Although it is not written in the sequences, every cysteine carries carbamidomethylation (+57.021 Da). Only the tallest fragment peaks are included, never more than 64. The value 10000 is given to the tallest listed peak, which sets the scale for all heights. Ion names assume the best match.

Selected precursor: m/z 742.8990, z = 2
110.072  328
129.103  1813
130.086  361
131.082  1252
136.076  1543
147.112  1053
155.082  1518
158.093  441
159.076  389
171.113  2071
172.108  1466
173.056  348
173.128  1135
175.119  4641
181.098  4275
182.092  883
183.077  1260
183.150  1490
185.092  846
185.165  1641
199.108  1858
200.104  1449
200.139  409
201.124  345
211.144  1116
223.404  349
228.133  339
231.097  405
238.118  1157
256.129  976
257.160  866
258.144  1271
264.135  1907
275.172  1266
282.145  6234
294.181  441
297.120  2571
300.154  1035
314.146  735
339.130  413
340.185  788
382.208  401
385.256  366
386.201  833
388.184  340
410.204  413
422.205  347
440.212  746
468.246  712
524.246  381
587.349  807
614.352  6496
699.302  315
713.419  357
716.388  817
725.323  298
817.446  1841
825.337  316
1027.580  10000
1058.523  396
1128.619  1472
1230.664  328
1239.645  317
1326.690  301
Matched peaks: 131.082 [a2], 158.093 [y1-NH3], 159.076 [b2], 175.119 [y1], 228.133 [a3], 238.118 [b3-H2O], 256.129 [b3], 282.145 [int. PTT-H2O], 300.154 [int. PTT], 385.256 [y3], 440.212 [b5-H2O], 587.349 [y5], 716.388 [y6], 817.446 [y7], 1027.580 [y9], 1128.619 [y10]
Best match: SAPTTPITETTPIR
Match confidence: high
Molecular formula: C64H109N17O23
Precursor mass error: -3.2 ppm
Backbone bonds with an ion: 9 of 13
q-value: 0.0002
Neutral mass: 1483.783 Da
Order not fixed by the main ion series: S1-A2, P6-I7, P12-I13

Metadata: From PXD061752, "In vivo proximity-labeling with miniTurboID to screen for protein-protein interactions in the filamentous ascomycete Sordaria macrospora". The sample comes from Sordaria macrospora. Experimental condition: material: mycelium, biotin affinity-enriched proteins; medium: Biomalt maize medium. Protein digestion was performed with trypsin. Spectra were acquired on Q Exactive HF. The software merged each recognised isotope cluster into one peak at charge 1.